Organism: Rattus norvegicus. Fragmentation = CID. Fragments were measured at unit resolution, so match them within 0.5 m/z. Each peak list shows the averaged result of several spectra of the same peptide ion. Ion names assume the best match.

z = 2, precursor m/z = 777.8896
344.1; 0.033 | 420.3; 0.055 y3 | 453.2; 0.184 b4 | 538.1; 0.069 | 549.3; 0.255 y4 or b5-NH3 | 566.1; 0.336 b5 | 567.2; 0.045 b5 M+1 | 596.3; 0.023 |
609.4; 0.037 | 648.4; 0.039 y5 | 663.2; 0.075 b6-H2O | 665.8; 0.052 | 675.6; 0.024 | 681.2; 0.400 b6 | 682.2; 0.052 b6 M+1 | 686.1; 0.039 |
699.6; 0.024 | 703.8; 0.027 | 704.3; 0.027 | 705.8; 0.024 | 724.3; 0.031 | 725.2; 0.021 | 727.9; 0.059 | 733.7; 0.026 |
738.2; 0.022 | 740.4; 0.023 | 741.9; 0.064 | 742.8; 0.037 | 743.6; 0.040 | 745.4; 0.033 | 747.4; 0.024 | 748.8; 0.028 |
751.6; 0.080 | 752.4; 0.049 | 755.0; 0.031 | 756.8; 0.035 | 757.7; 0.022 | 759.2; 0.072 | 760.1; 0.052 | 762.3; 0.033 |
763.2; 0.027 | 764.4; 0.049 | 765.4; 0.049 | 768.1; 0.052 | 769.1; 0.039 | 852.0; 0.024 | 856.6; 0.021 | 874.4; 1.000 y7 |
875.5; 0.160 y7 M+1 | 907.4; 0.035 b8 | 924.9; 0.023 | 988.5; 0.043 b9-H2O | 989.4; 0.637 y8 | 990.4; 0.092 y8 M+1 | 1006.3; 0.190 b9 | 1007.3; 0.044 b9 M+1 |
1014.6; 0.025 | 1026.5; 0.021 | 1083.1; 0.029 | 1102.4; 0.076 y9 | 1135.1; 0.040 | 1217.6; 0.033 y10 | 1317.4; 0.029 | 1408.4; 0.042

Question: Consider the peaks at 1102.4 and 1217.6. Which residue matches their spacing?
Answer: The match is aspartate (D): gap 115.2, residue mass 115.0.

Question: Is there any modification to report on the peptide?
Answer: Yes, it has cyclisation to pyroglutamate on Q1 and carbamidomethylation on C11.

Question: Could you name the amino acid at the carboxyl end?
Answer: Lysine, written K.

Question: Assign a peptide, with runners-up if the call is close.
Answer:
1) Q[Gln->pyro-Glu]LLDLDPEVEC[Carbamidomethyl]LK, probability 0.99